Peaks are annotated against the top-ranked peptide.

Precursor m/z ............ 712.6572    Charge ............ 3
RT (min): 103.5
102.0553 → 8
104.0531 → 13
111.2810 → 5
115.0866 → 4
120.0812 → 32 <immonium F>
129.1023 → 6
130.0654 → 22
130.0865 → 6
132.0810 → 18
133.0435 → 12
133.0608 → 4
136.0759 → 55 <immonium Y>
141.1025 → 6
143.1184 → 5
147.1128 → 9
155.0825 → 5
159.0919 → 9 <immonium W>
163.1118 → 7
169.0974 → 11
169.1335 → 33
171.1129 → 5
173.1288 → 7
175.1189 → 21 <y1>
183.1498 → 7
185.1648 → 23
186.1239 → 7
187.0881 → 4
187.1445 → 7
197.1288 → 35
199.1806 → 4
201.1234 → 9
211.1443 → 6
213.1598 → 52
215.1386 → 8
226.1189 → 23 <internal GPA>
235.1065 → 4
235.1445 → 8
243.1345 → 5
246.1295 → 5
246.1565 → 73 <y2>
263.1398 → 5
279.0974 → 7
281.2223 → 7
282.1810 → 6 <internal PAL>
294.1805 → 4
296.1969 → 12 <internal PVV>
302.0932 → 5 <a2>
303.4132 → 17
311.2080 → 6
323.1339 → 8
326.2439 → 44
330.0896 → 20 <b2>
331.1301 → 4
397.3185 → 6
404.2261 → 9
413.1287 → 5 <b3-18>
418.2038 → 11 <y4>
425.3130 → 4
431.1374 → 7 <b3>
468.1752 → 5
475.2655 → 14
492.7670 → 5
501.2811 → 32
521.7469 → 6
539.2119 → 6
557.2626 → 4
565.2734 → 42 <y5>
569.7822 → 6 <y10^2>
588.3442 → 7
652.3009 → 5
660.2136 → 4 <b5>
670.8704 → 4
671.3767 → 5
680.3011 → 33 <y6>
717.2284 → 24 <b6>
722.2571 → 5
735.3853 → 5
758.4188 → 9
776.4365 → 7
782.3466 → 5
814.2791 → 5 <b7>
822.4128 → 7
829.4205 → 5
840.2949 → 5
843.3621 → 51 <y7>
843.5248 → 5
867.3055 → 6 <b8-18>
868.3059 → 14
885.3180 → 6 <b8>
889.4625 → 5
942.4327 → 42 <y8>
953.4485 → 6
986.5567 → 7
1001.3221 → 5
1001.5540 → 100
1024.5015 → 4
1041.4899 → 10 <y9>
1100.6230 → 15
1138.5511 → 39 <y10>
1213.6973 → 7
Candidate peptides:
* C(+39.99)WTDNGPALPVVYDFGDAR 75%

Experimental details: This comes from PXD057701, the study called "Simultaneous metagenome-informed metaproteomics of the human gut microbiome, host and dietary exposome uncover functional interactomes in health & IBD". Organisms in this study: Homo sapiens and Mus musculus. The peptides result from digestion with trypsin. Ion dissociation was performed by HCD.